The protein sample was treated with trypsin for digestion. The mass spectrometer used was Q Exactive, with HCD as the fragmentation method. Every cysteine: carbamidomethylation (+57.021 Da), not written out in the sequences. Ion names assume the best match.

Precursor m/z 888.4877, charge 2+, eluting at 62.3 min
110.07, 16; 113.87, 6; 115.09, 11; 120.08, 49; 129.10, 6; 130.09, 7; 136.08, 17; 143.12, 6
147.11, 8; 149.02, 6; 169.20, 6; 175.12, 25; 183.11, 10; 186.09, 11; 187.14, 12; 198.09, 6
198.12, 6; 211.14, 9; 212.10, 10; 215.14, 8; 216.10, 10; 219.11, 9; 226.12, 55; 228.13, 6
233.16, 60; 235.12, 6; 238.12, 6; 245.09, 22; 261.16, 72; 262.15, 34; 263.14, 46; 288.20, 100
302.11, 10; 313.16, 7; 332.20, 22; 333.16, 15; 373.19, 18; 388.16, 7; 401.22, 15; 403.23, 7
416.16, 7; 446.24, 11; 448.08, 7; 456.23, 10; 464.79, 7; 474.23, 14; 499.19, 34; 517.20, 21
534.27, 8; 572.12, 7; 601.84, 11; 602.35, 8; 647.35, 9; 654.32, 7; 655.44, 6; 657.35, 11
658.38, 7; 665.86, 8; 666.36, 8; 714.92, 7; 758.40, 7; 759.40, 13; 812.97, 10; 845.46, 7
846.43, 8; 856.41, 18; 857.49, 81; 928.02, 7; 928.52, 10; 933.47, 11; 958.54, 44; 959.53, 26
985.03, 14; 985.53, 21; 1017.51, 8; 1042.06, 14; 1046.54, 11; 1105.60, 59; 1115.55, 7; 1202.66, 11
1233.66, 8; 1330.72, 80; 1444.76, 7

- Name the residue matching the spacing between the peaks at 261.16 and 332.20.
  Observed 71.04, residue mass 71.04, matched to alanine (A).

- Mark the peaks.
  {"immonium F": 120.08, "y1": 175.12, "AN internal": 186.09, "PQ-CO internal": 198.12, "PL internal": 211.14, "NP internal": 212.10, "FA internal": 219.11, "PQ internal": 226.12, "a2": 233.16, "b2": 261.16, "y2": 288.20, "b3": 332.20, "FAN internal": 333.16, "PQF internal": 373.19, "y3": 403.23, "b4": 446.24, "PQFT internal": 474.23, "y4": 534.27, "y5": 647.35, "b6-NH3": 654.32, "y11-NH3++": 657.35, "y11++": 665.86, "y11++ M+1": 666.36, "y13++": 758.40, "y7": 857.49, "y8": 958.54, "y9": 1105.60, "y10": 1233.66, "y11": 1330.72, "y12": 1444.76}

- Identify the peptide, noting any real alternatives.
  IFANPQFTPLLMDIR
Chance of being right: 90%

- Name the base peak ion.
  The peak at m/z 288.20 belongs to y2, i.e. the last 2 residues (IR), charge 1+.

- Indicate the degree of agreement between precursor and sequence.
  A theoretical m/z of 888.4793 puts the error at +9.5 ppm.

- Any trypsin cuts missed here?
  No missed cleavages.